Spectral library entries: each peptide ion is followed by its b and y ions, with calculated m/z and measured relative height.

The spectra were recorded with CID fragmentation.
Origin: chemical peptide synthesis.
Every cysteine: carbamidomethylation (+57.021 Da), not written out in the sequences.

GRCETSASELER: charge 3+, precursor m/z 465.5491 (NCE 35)
- 175.12|11 (y1)
- 187.58|1 (b3++)
- 214.13|1 (b2)
- 273.65|1 (y4++)
- 302.63|35 (b5++)
- 304.16|33 (y2)
- 317.16|40 (y5++)
- 346.15|30 (b6++)
- 352.68|26 (y6++)
- 374.16|1 (b3)
- 381.66|85 (b7++)
- 396.20|20 (y7++)
- 417.25|79 (y3)
- 425.18|42 (b8++)
- 446.72|4 (y8++)
- 489.70|55 (b9++)
- 503.20|8 (b4)
- 546.29|79 (y4)
- 604.25|23 (b5)
- 610.76|15 (b11++)
- 633.32|100 (y5)
- 691.28|21 (b6)
- 704.36|26 (y6)
- 762.32|22 (b7)
- 791.39|11 (y7)
- 849.35|3 (b8)
- 978.39|1 (b9)

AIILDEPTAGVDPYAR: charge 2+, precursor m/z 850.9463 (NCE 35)
- 298.21|6 (b3)
- 409.22|2 (y3)
- 411.30|4 (b4)
- 506.27|46 (y4)
- 523.77|2 (y10++)
- 526.32|6 (b5)
- 621.30|39 (y5)
- 655.37|22 (b6)
- 702.34|13 (y13++)
- 720.37|6 (y6)
- 758.89|22 (y14++)
- 777.39|42 (y7)
- 924.50|20 (b9)
- 949.47|4 (y9)
- 981.53|4 (b10)
- 1046.53|100 (y10)
- 1080.59|26 (b11)
- 1175.57|19 (y11)
- 1195.62|15 (b12)
- 1290.60|23 (y12)
- 1403.68|9 (y13)
- 1455.74|2 (b14)
- 1516.76|1 (y14)
- 1526.77|2 (b15)

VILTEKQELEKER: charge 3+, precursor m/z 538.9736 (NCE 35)
- 213.16|5 (b2)
- 337.70|1 (y5++)
- 432.26|2 (y3)
- 530.29|3 (y8++)
- 561.30|2 (y4)
- 594.81|4 (y9++)
- 645.34|24 (y10++)
- 701.88|100 (y11++)
- 720.90|1 (b12++)
- 758.42|5 (y12++)

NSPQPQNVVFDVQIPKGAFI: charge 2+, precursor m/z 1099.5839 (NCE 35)
- 427.19|3 (b4)
- 535.32|2 (y5)
- 544.31|1 (y10++)
- 632.38|65 (y6)
- 652.30|2 (b6)
- 716.91|3 (y13++)
- 745.46|16 (y7)
- 766.35|2 (b7)
- 865.42|6 (b8)
- 873.52|8 (y8)
- 886.49|24 (y16++)
- 950.52|9 (y17++)
- 960.50|9 (b18++)
- 964.48|21 (b9)
- 972.59|14 (y9)
- 999.05|100 (y18++)
- 1034.04|12 (b19++)
- 1042.56|7 (y19++)
- 1087.61|4 (y10)
- 1226.58|8 (b11)
- 1234.68|16 (y11)
- 1325.65|7 (b12)
- 1333.75|20 (y12)
- 1432.82|7 (y13)
- 1453.71|5 (b13)
- 1546.86|8 (y14)
- 1566.79|42 (b14)
- 1674.92|2 (y15)
- 1771.97|24 (y16)

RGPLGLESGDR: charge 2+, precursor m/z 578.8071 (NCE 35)
- 175.12|24 (y1)
- 214.13|2 (b2)
- 347.17|2 (y3)
- 424.27|8 (b4)
- 434.20|66 (y4)
- 472.25|3 (y9++)
- 481.29|7 (b5)
- 491.75|1 (b10++)
- 500.76|1 (y10++)
- 563.24|8 (y5)
- 594.37|14 (b6)
- 676.33|4 (y6)
- 723.41|75 (b7)
- 733.35|14 (y7)
- 810.45|9 (b8)
- 846.43|3 (y8)
- 867.47|7 (b9)
- 943.48|18 (y9)
- 982.50|100 (b10)
- 1000.51|40 (y10)

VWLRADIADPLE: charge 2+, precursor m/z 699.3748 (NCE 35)
- 261.14|4 (y2)
- 286.15|2 (b2)
- 358.20|48 (y3)
- 399.24|1 (b3)
- 427.75|1 (b7++)
- 473.22|24 (y4)
- 520.78|3 (b9++)
- 544.26|13 (y5)
- 555.34|6 (b4)
- 556.80|3 (y10++)
- 569.31|23 (b10++)
- 625.85|52 (b11++)
- 626.38|36 (b5)
- 649.84|4 (y11++)
- 657.35|7 (y6)
- 741.40|8 (b6)
- 772.37|3 (y7)
- 843.41|4 (y8)
- 854.49|32 (b7)
- 925.53|40 (b8)
- 999.51|3 (y9)
- 1040.55|100 (b9)
- 1112.59|8 (y10)
- 1137.61|5 (b10)
- 1250.69|6 (b11)

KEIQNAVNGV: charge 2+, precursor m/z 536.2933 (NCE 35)
- 175.11|10 (y2)
- 258.14|2 (b2)
- 289.15|36 (y3)
- 342.69|5 (b6++)
- 371.23|36 (b3)
- 388.22|8 (y4)
- 392.22|13 (b7++)
- 449.24|14 (b8++)
- 459.26|11 (y5)
- 477.75|77 (b9++)
- 499.29|24 (b4)
- 573.30|17 (y6)
- 613.33|13 (b5)
- 684.37|46 (b6)
- 701.36|12 (y7)
- 783.44|100 (b7)
- 814.44|3 (y8)
- 897.48|38 (b8)
- 954.50|7 (b9)